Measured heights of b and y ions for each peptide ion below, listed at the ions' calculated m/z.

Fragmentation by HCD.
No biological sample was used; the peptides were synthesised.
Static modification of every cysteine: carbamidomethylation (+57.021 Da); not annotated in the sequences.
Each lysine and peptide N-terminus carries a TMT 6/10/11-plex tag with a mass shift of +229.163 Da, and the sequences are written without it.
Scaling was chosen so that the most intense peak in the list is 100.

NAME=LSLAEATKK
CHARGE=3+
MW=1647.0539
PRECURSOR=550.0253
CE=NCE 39
mz 343.254 intens 66 = b1+
mz 367.270 intens 8 = y2++
mz 376.276 intens 65 = y1+
mz 417.794 intens 10 = y3++
mz 430.286 intens 50 = b2+
mz 453.313 intens 61 = y4++
mz 517.834 intens 22 = y5++
mz 543.370 intens 41 = b3+
mz 553.353 intens 48 = y6++
mz 609.895 intens 38 = y7++
mz 614.407 intens 30 = b4+
mz 636.900 intens 22 = b8++
mz 653.411 intens 100 = y8++
mz 733.534 intens 10 = y2+
mz 743.450 intens 38 = b5+
mz 814.487 intens 14 = b6+
mz 834.581 intens 12 = y3+
mz 905.618 intens 11 = y4+
mz 915.535 intens 7 = b7+
mz 1034.661 intens 8 = y5+
mz 1105.698 intens 11 = y6+

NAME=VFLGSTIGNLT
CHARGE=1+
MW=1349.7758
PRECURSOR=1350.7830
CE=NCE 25
mz 329.239 intens 17 = b1+
mz 476.307 intens 23 = b2+
mz 517.298 intens 2 = y5+
mz 589.391 intens 49 = b3+
mz 618.346 intens 1 = y6+
mz 646.413 intens 21 = b4+
mz 733.445 intens 29 = b5+
mz 762.399 intens 2 = y8+
mz 834.492 intens 54 = b6+
mz 875.483 intens 5 = y9+
mz 947.576 intens 81 = b7+
mz 1004.598 intens 30 = b8+
mz 1022.552 intens 14 = y10+
mz 1118.641 intens 56 = b9+
mz 1231.725 intens 100 = b10+

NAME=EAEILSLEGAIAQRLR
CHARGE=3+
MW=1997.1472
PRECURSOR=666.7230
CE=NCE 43
mz 175.119 intens 21 = y1+
mz 288.203 intens 7 = y2+
mz 322.204 intens 2 = y5++
mz 359.213 intens 17 = b1+
mz 378.746 intens 2 = y6++
mz 414.264 intens 1 = y7++
mz 430.250 intens 18 = b2+
mz 442.775 intens 10 = y8++
mz 444.304 intens 2 = y3+
mz 507.296 intens 2 = y9++
mz 559.292 intens 100 = b3+
mz 563.838 intens 1 = y10++
mz 607.354 intens 2 = y11++
mz 643.400 intens 6 = y5+
mz 663.896 intens 2 = y12++
mz 672.377 intens 63 = b4+
mz 720.438 intens 2 = y13++
mz 756.484 intens 2 = y6+
mz 785.461 intens 23 = b5+
mz 820.478 intens 2 = y15++
mz 827.521 intens 2 = y7+
mz 872.493 intens 17 = b6+
mz 884.542 intens 8 = y8+
mz 912.525 intens 1 = b15++
mz 985.577 intens 1 = b7+
mz 1013.585 intens 4 = y9+
mz 1114.619 intens 1 = b8+
mz 1126.669 intens 2 = y10+
mz 1213.701 intens 4 = y11+
mz 1242.678 intens 1 = b10+
mz 1326.785 intens 2 = y12+